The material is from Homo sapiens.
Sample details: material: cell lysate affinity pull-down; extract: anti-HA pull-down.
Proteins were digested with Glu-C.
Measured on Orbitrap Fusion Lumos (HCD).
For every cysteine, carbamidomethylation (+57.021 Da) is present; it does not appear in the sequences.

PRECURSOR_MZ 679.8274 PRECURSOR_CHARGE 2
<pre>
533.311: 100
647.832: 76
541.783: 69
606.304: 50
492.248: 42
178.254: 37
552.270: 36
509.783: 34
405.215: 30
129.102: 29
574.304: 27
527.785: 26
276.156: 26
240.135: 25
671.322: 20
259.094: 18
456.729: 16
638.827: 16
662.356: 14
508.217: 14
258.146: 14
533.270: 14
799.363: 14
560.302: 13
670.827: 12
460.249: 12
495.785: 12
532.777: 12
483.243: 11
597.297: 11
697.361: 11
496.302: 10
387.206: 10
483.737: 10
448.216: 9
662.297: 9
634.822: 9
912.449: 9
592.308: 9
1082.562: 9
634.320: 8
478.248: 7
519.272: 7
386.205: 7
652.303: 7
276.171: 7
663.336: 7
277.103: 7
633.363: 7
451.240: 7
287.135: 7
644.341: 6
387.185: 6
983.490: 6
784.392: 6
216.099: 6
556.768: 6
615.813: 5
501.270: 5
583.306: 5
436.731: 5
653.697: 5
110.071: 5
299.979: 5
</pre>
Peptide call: M(ox)RQKHSQAVEE
Estimated probability: 0.95
Mods: oxidation on M1
Theoretical neutral mass: 1357.6408 Da
Precursor error: -0.4 ppm
Intensity explained: 46%
Taxon: Homo sapiens
Identified fragments: 277.103 y2; 662.297 y6; 799.363 y7; 560.302 b4; 697.361 b5; 784.392 b6; 912.449 b7; 456.729 b7^2; 983.490 b8; 492.248 b8^2; 1082.562 b9; 541.783 b9^2; 606.304 b10^2; 259.094 y2-18; 496.302 b4-64; 633.363 b5-64; 448.216 b7-17^2; 483.243 b8-18^2; 483.737 b8-17^2; 532.777 b9-18^2; 533.270 b9-17^2; 597.297 b10-18^2; 647.832 parent-64^2; 670.827 parent-18^2; 671.322 parent-17^2; 287.135 int. SQA; 386.205 int. SQAV; 110.071 imm(H)